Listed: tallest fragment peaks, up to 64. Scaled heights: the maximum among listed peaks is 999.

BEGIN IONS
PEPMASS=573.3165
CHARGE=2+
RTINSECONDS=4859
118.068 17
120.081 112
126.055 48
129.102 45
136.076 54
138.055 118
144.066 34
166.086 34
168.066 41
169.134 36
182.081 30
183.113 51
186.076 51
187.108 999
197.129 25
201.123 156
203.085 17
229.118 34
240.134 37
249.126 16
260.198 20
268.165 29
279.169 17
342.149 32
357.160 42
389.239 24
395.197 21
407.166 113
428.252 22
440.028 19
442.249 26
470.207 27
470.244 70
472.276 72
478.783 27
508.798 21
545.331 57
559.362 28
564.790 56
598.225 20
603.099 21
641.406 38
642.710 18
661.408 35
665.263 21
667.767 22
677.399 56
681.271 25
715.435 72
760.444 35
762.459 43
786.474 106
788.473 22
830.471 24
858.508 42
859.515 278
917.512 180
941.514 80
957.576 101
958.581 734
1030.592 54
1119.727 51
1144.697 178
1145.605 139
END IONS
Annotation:
y2 +KL	260.198
y3 +E	389.239
y5 +GV	545.331
y7 +GL	715.435
y8 +A	786.474
y9 +M	917.512
y10^2+ +V	508.798
b2 +EV	229.118
b3-18	342.149
b5-18	470.207
a2	201.123
Match: EVMAGLGVEKL (prob. 90%)
Monoisotopic mass: 1144.6162 Da
Error: +2.0 ppm
Cleavages seen: 7 of 10
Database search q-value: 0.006
From protein: Stalled ribosome sensor GCN1 (GCN1, Q92616)
Order not fixed by the main ion series: G5-L6, G7-V8, K10-L11

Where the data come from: The sample derives from Homo sapiens. Conditions of this sample: material: primary tumor tissue (colon); clinical group: colorectal adenocarcinoma; extract: HLA class I peptides (W6/32 immunoprecipitation). Which protease was used? None; the peptides were measured undigested. Instrument: Orbitrap Ascend.